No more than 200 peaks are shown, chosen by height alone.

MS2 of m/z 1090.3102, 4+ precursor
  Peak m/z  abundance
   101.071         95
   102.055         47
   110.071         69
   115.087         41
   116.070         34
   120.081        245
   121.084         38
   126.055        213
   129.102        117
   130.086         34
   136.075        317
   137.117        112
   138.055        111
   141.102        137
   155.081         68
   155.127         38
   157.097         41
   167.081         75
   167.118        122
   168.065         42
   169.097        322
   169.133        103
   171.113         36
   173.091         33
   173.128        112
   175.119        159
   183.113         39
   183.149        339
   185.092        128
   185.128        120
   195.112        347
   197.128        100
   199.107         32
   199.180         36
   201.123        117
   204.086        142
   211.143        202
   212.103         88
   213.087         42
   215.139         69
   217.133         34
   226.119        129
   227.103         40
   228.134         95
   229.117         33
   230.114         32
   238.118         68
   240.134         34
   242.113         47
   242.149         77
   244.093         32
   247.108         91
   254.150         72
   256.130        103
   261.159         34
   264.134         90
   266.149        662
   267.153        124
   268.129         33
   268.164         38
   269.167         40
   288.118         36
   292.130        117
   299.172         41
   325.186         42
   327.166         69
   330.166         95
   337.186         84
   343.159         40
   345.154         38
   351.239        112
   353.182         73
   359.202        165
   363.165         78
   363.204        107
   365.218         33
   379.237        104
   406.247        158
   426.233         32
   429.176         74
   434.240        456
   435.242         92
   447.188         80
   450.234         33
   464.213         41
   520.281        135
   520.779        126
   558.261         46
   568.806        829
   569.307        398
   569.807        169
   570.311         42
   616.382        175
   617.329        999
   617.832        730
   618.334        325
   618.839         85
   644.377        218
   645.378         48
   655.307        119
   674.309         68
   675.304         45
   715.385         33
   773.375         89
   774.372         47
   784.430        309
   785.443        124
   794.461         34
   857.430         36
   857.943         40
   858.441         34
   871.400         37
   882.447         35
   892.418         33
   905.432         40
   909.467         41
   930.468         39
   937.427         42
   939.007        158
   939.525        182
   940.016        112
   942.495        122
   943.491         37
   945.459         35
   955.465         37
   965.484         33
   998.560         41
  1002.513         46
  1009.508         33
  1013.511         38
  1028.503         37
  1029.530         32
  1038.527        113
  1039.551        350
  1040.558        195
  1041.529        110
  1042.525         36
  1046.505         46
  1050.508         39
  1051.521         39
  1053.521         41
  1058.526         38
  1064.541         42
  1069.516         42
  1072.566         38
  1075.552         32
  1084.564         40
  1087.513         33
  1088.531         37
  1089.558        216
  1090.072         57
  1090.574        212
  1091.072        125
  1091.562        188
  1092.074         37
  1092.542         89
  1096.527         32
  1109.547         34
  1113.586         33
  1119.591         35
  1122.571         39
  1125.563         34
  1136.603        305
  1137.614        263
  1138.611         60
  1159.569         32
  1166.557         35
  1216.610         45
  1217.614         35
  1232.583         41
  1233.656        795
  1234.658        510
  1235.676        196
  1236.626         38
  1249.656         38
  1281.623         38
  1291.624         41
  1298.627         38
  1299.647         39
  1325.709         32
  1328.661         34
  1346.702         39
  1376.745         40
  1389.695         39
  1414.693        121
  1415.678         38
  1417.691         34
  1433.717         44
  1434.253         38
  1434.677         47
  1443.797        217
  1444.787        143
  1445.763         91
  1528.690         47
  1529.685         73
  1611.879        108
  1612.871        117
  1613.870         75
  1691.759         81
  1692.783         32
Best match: QYATLDVYNPFETREPPPAYEPPAPAPLPPPSAPSLQPSR
Chance of being right: 90%
Other possibilities: none found
Modified residues: none
Molecular formula: C201H297N49O60
Theoretical neutral mass: 4357.1695 Da
Error: +9.7 ppm
Protein match: Secretory carrier-associated membrane protein 3 (SCAMP3, O14828)
Protein positions: 34-73
Fragment annotation: {"617.33": "y(12)(2+)", "568.81": "y(11)(2+)", "1233.66": "y(12)", "617.83": "y(12)(2+) 13C", "266.15": "PPA internal", "1234.66": "y(12) 13C", "434.24": "PPAPA internal", "569.31": "y(11)(2+) 13C", "1039.55": "y(10)", "195.11": "PP internal", "183.15": "PL-CO internal", "618.33": "y(12)(2+) 13C2", "169.10": "PA internal", "136.08": "Imm-Y", "784.43": "y(7)", "1136.60": "y(11)", "1137.61": "y(11) 13C", "120.08": "Imm-F", "1443.80": "y(14)", "211.14": "PL internal", "1040.56": "y(10) 13C", "569.81": "y(11)(2+) 13C2", "359.20": "y(3)", "175.12": "y(1)", "939.01": "y(19)(2+)", "141.10": "PA-CO internal", "520.28": "y(10)(2+)", "226.12": "QP internal", "185.09": "PS internal", "520.78": "y(10)(2+) 13C", "267.15": "PPA internal 13C", "167.12": "PP-CO internal", "942.50": "y(9)", "655.31": "PPPAYE internal", "201.12": "SL internal", "1612.87": "y(16) 13C", "292.13": "b(2)", "173.13": "SL-CO internal", "1611.88": "y(16)", "363.20": "PPPA internal", "256.13": "PSA internal", "197.13": "TL-H2O internal", "101.07": "a(1)", "330.17": "TLD internal", "435.24": "PPAPA internal 13C", "264.13": "a(2)", "773.38": "b(7)-H2O", "212.10": "NP internal", "618.84": "y(12)(2+) 13C3", "337.19": "PAPA internal", "447.19": "b(4)-NH3", "363.17": "b(3)", "242.15": "LQ internal", "167.08": "PS-H2O internal", "1613.87": "y(16) 13C2", "353.18": "PPSA internal", "215.14": "TL internal", "155.08": "AT-H2O internal", "674.31": "b(6)-H2O", "238.12": "PSA-H2O internal", "1138.61": "y(11) 13C2", "774.37": "b(7)-H2O 13C", "102.06": "Imm-E", "937.43": "b(8)-NH3", "570.31": "y(11)(2+) 13C3", "464.21": "b(4)", "1232.58": "b(21)-H2O(2+)", "157.10": "PS-CO internal", "343.16": "SAPS internal", "227.10": "EP internal", "183.11": "SL-H2O internal", "345.15": "b(3)-H2O", "121.08": "Imm-F 13C", "943.49": "y(9) 13C", "240.13": "APA internal", "450.23": "PPPSA internal", "229.12": "LD internal", "173.09": "AT internal", "199.11": "EP-CO internal", "426.23": "PSLQ internal"}

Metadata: The sample was sourced from Homo sapiens. The sample: material: breast tumour tissue (FFPE) spiked with super-SILAC mix. Protein cleavage by trypsin. Fragmentation was done with HCD.